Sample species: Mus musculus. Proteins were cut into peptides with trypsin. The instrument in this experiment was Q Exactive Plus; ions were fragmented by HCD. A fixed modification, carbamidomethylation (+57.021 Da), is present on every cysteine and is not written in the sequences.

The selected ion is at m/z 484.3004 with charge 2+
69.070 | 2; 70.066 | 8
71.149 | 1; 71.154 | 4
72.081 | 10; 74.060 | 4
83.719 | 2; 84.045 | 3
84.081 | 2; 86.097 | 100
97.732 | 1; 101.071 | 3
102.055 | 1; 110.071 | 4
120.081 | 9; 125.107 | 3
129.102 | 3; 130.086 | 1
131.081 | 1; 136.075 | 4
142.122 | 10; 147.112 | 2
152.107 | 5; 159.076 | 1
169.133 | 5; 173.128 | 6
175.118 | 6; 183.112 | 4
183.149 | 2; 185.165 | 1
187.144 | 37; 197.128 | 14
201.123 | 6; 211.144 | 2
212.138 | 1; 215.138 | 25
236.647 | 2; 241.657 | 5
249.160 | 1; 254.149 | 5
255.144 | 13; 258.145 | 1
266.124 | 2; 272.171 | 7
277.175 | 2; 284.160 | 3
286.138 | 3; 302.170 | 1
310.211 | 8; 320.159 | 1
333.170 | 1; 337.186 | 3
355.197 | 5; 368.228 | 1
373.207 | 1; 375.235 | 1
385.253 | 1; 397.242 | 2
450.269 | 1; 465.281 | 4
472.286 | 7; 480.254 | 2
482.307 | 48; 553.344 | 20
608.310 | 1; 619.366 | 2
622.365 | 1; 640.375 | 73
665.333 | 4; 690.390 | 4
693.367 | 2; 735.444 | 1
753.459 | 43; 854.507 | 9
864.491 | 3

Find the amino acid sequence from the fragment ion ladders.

Precursor neutral mass is 966.586 Da (m/z 484.3004, charge state 2+).

Reading the y ions from the C-terminus, with water plus a proton (19.018) as the start:
y1 175.118: +156.100 = R
y2 272.171: +97.053 = P
y3 385.253: +113.082 = L/I
y4 482.307: +97.054 = P
y5 553.344: +71.037 = A
y6 640.375: +87.031 = S
y7 753.459: +113.084 = L/I
y8 854.507: +101.048 = T
Subtracting the last y ion from MH+: 113.09 = L/I

The peptide LTISAPLPR is the match, with a theoretical mass of 966.586 Da. The mass differences alone cannot distinguish L from I.

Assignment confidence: very high
Annotation:
m/z 70.066: imm. P
m/z 74.060: imm. T
m/z 86.097: imm. L/I
m/z 131.081: internal SA-CO
m/z 159.076: internal SA
m/z 173.128: internal IS-CO
m/z 175.118: y(1)
m/z 183.112: internal IS-H2O
m/z 183.149: internal PL-CO
m/z 187.144: a(2)
m/z 197.128: b(2)-H2O
m/z 201.123: internal IS
m/z 211.144: internal PL
m/z 215.138: b(2)
m/z 241.657: y(4)^2+
m/z 255.144: y(2)-NH3
m/z 272.171: y(2)
m/z 277.175: y(5)^2+
m/z 284.160: internal TIS-H2O
m/z 302.170: internal TIS
m/z 310.211: b(3)-H2O
m/z 368.228: y(3)-NH3
m/z 373.207: internal TISA
m/z 385.253: y(3)
m/z 397.242: b(4)-H2O
m/z 465.281: y(4)-NH3
m/z 482.307: y(4)
m/z 553.344: y(5)
m/z 622.365: y(6)-H2O
m/z 640.375: y(6)
m/z 735.444: y(7)-H2O
m/z 753.459: y(7)
m/z 854.507: y(8)